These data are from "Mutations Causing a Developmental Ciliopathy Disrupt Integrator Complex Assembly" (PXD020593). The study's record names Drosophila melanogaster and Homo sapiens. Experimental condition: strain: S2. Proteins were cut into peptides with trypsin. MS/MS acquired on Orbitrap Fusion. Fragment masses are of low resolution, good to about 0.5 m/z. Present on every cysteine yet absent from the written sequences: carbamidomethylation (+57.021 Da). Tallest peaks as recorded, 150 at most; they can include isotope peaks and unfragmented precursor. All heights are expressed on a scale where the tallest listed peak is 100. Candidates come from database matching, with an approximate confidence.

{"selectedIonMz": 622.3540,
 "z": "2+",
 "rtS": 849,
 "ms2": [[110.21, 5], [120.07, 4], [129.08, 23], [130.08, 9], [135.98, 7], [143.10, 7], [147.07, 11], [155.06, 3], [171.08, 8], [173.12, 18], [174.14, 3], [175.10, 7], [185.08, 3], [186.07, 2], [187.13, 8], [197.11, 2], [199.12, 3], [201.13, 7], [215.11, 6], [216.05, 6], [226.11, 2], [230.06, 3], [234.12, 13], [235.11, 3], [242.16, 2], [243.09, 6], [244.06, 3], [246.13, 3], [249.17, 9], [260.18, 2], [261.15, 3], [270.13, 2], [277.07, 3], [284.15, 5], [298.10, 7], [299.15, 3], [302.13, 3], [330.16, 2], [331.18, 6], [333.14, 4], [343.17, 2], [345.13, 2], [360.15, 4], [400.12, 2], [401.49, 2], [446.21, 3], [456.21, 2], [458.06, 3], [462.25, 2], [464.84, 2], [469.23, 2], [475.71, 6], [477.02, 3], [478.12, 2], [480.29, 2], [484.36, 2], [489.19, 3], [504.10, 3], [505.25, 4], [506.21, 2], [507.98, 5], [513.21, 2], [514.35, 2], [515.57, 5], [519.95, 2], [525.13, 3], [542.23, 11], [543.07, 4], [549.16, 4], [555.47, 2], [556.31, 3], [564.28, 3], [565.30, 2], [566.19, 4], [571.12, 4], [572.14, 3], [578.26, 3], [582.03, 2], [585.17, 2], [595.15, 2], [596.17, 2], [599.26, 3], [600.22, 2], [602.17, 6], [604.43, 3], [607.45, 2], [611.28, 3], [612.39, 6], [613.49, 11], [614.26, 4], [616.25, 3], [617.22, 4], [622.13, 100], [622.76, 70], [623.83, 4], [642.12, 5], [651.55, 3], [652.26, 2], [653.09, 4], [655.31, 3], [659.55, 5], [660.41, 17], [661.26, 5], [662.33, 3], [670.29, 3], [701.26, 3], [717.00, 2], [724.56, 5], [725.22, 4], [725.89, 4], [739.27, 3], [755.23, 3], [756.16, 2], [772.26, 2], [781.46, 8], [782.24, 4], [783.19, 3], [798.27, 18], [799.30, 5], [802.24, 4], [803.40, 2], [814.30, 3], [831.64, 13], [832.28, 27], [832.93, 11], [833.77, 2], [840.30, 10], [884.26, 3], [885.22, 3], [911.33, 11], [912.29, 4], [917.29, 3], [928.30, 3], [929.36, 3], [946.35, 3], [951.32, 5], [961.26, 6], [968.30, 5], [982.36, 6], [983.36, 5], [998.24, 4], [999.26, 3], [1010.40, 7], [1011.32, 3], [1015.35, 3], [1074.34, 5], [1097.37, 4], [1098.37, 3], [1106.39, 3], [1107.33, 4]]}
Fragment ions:
129.08: y1-H2O
147.07: y1
201.13: a2
261.15: y2
302.13: a3
330.16: b3
446.21: y4
613.49: prec-H2O++
798.27: b7
799.30: b7 isotope
Candidate peptides: {"EVTKLINANNK": "about even", "RQEVVADIVSK": "less likely"}